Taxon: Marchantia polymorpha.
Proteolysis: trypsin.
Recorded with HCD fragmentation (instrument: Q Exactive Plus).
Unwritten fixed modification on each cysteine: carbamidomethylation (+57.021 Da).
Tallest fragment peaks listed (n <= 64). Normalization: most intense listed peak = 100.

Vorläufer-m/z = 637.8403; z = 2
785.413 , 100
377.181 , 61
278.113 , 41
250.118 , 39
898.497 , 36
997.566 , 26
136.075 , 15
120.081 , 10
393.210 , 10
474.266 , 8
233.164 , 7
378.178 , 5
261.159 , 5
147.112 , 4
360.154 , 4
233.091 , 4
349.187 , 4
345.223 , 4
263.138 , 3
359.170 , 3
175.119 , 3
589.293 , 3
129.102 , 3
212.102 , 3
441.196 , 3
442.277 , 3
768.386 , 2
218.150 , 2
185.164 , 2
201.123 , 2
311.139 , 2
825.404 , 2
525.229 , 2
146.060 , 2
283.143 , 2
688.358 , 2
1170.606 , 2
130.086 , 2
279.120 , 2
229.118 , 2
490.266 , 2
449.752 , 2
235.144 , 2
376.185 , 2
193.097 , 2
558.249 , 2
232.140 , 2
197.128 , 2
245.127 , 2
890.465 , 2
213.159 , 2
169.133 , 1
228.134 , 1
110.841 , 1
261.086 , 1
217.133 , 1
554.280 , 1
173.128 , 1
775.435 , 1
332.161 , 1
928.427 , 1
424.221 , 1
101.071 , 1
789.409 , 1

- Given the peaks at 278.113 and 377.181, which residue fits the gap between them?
  With a residue mass of 99.068, valine (V) matches the gap of 99.068.

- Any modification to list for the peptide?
  Negative.

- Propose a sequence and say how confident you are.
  {"NYVIPVDEIGR": "99%"}

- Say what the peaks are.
  175.12 y1; 232.14 y2; 345.22 y3; 474.27 y4; 589.29 y5; 688.36 y6; 785.41 y7; 393.21 y7^2+; 898.50 y8; 449.75 y8^2+; 997.57 y9; 278.11 b2; 377.18 b3; 490.27 b4; 768.39 y7-NH3; 261.09 b2-NH3; 359.17 b3-H2O; 360.15 b3-NH3; 250.12 a2; 349.19 a3; 169.13 PV-CO internal; 185.16 VI-CO internal; 197.13 PV internal; 213.16 VI internal; 235.14 YV-CO internal; 263.14 YV internal; 441.20 PVDE internal; 554.28 PVDEI internal; 136.08 immonium Y